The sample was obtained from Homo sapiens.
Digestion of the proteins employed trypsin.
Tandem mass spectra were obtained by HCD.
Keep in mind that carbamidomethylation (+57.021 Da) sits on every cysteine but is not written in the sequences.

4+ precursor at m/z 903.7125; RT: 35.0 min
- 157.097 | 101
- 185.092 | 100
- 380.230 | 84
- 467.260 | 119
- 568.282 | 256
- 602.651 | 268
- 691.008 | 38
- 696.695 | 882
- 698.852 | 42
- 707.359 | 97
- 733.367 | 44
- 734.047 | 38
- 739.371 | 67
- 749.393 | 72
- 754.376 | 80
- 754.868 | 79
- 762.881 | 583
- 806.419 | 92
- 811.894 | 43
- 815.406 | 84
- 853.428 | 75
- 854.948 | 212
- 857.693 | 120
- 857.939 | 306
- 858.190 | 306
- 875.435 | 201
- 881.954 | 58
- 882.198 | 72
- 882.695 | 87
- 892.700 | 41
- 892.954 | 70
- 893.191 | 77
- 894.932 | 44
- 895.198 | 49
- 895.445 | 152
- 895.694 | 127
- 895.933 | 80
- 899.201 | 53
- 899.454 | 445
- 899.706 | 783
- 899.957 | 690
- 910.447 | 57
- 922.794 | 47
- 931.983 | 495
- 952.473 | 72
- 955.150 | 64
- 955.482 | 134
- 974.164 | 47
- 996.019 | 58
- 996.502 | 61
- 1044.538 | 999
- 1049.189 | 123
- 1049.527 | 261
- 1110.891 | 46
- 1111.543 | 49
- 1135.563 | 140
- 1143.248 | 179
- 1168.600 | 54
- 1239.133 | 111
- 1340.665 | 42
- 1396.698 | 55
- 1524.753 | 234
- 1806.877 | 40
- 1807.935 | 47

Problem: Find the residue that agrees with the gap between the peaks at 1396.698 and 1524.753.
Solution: The peaks are 128.055 apart, matching glutamine (Q) with residue mass 128.059.

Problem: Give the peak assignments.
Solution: [(157.097, "a2"), (185.092, "b2"), (380.230, "internal-PPGK"), (467.260, "b5"), (568.282, "y11++"), (602.651, "y18+++"), (696.695, "y21+++"), (698.852, "b15++"), (749.393, "b8"), (754.376, "b16-NH3++"), (762.881, "b16++"), (806.419, "y16++"), (815.406, "y25+++"), (853.428, "y8"), (854.948, "y17++"), (857.693, "y35++++"), (857.939, "y35++++ iso1"), (858.190, "y35++++ iso2"), (875.435, "b18++"), (881.954, "y36++++"), (882.198, "y36++++ iso1"), (894.932, "b19-H2O++"), (899.201, "prec-H2O++++"), (899.454, "prec-NH3++++"), (899.706, "prec-NH3++++ iso1"), (899.957, "prec-NH3++++ iso2"), (910.447, "y9"), (922.794, "y28+++"), (931.983, "y19++"), (952.473, "b20++"), (955.150, "y29+++"), (955.482, "y29+++ iso1"), (974.164, "y30+++"), (996.019, "y20++"), (1044.538, "y21++"), (1049.189, "y32+++"), (1049.527, "b22++"), (1110.891, "y34+++"), (1135.563, "y11"), (1143.248, "y35+++"), (1168.600, "b12"), (1239.133, "b26++"), (1396.698, "b15"), (1524.753, "b16"), (1806.877, "b19")]

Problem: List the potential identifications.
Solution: SPPGKPQGPPPQGGNQPQGPPPPPGKPQGPPQQGGNR
Match confidence: near certain